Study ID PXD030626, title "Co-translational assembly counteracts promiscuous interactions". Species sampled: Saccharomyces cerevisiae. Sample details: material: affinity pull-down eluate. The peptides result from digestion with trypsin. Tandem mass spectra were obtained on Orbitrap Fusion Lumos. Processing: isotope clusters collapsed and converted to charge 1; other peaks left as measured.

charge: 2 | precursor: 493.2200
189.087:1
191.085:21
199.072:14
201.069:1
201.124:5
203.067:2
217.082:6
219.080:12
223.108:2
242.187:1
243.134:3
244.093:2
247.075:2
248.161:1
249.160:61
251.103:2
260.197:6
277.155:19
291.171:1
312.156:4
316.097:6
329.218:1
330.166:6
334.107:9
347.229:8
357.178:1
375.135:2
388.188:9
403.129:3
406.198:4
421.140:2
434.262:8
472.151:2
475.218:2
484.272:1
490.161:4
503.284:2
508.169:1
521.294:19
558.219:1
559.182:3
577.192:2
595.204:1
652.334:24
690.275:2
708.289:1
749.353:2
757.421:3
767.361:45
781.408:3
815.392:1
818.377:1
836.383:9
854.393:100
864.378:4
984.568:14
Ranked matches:
1) MSDMSSSLK | 0.99
PTMs: none
Elemental formula: C38H68N10O16S2
Error: -0.2 ppm
Intensity explained: 60%
Protein match: Protein transport protein SEC22 (SEC22, P22214)
Precursor neutral mass: 984.425 Da
Residues whose order the peaks leave open: L8-K9
Peak assignments: 191.085 a(2); 201.069 b(2)-H2O; 201.124 int SL; 203.067 int SD; 219.080 b(2); 242.187 y(2)-H2O; 247.075 int DM; 260.197 y(2); 316.097 b(3)-H2O; 329.218 y(3)-H2O; 334.107 b(3); 347.229 y(3); 421.140 int SDMS; 434.262 y(4); 503.284 y(5)-H2O; 521.294 y(5); 652.334 y(6); 749.353 y(7)-H2O; 767.361 y(7); 836.383 y(8)-H2O; 854.393 y(8)